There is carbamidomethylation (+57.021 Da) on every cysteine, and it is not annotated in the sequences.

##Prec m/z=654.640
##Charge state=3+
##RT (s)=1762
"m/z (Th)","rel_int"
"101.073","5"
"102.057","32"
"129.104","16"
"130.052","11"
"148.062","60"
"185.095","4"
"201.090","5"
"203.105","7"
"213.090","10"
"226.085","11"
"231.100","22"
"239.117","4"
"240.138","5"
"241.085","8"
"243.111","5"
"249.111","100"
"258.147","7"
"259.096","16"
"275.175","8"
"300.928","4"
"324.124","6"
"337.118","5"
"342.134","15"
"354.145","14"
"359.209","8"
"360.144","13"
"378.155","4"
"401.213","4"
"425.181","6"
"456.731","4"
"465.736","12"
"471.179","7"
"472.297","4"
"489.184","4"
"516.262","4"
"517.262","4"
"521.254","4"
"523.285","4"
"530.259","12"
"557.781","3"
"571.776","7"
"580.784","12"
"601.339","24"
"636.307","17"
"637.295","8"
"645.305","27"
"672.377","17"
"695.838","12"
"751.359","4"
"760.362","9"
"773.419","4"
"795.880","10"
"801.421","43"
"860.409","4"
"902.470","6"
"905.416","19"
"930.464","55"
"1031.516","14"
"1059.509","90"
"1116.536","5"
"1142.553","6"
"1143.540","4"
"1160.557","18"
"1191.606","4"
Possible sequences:
1) ENQAEVEEKPMSEADQK (prob. 90%)
Bond coverage: 6 of 16 | Precursor neutral mass: 1960.898 Da | Residues the ladder does not order: E1-Q3, V6-E8, P10-D15, Q16-K17
Explained peaks: 102.057 (a1), 905.416 (y8), 129.104 (y1-H2O), 354.145 (b3-H2O), 695.838 (y12^2+), 226.085 (b2-H2O), 795.880 (y14^2+), 760.362 (y13^2+), 275.175 (y2), 637.295 (y11-H2O^2+), 258.147 (y2-NH3), 425.181 (b4-H2O), 101.073 (immonium Q), 517.262 (y9^2+), 751.359 (y13-H2O^2+)
Likely co-fragmented peptide: TTRIEAEEETE, 2+, precursor 654.31. Ions: 148.062 (y1), 203.105 (b2), 249.111 (y2), 359.209 (b3), 378.155 (y3), 472.297 (b4), 601.339 (b5), 672.377 (b6), 801.421 (b7), 930.464 (b8), 1059.509 (b9), 1160.557 (b10)

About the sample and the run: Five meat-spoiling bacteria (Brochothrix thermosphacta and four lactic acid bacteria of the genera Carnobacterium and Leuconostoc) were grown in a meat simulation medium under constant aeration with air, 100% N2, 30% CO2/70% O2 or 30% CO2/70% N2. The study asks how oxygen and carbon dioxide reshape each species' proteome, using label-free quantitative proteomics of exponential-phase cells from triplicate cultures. Sample conditions: material: bacterial cells; medium: meat simulation medium; time: exponential growth phase. Protease used: trypsin. Instrument = Q Exactive HF-X; fragmentation = HCD.